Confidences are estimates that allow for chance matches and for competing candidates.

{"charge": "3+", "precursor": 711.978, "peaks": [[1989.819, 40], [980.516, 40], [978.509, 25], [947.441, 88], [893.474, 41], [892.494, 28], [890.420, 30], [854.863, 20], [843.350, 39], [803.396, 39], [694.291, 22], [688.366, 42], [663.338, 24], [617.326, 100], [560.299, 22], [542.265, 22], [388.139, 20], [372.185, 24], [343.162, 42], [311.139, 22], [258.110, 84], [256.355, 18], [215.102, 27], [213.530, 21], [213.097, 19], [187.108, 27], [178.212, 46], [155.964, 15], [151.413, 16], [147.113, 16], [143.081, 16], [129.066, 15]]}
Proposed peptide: AADVGGDADAASDAGSDAGGGDLAK 0.90
Modifications: none
Molecular formula: C83H132N26O40
Monoisotopic mass: 2132.9094 Da
Matched intensity: 56%
Species: Trichoplusia ni
Measured neutral mass: 2132.912 Da
Order taken from the database: V4-A10, A11-A14, G20-A24
Peak annotations:
* 147.113 = y1
* 560.299 = y6
* 617.326 = y7
* 688.366 = y8
* 803.396 = y9
* 890.420 = y10
* 947.441 = y11
* 143.081 = b2
* 258.110 = b3
* 843.350 = b10
* 129.066 = int AG
* 187.108 = int DV-CO
* 215.102 = int DV
* 343.162 = int ADVG

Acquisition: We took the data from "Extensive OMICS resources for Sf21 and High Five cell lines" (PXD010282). The study's record names Spodoptera frugiperda and Trichoplusia ni. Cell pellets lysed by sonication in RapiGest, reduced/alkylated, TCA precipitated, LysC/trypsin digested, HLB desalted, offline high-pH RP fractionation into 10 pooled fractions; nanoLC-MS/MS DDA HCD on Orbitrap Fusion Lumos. Cleaved with trypsin. Fragment peaks have been charge-reduced to 1+ wherever their charge could be determined.